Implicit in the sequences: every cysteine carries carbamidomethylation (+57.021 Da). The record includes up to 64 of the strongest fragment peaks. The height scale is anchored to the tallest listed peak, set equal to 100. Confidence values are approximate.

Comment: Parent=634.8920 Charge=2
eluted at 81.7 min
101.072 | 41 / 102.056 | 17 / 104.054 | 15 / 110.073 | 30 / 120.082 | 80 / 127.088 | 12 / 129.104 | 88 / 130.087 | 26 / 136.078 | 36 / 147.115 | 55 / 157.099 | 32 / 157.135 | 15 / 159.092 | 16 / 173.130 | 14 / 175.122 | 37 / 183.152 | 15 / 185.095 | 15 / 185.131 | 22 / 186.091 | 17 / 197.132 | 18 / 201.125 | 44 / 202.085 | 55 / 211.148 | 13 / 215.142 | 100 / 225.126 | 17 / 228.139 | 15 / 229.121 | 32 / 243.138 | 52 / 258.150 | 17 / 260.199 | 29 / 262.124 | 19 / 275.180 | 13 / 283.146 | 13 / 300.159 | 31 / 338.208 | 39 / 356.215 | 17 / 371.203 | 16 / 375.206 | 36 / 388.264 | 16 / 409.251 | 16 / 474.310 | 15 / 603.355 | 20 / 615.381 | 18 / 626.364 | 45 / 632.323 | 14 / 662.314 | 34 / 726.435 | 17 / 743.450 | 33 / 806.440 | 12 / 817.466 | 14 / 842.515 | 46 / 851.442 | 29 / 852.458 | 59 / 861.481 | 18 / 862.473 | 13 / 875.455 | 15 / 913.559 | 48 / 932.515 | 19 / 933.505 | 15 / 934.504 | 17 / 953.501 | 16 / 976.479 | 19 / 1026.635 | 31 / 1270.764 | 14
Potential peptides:
1) EILAVQNLLQK | 99%
Mods: none; Theoretical neutral mass: 1267.7500 Da; Organism: Homo sapiens; Precursor neutral mass: 1267.769 Da; Termini: one end was not made by the enzyme
Fragment matches: imm(Q) at 101.072 | a1 at 102.056 | y1-H2O at 129.104 | y1-NH3 at 130.087 | y1 at 147.115 | a2 at 215.142 | b2-H2O at 225.126 | b2 at 243.138 | y2-NH3 at 258.150 | b3-H2O at 338.208 | b3 at 356.215 | y3 at 388.264 | b4-H2O at 409.251 | y5 at 615.381 | p-NH3²⁺ at 626.364 | y6-NH3 at 726.435 | y6 at 743.450 | y7 at 842.515 | y8 at 913.559 | y9 at 1026.635

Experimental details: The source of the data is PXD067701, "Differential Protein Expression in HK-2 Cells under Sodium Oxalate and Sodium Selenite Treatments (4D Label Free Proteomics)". Sample source (organism): Homo sapiens. The sample: strain: HK-2; material: cells. Proteins were proteolysed with trypsin. Spectra were recorded on Q Exactive using HCD fragmentation.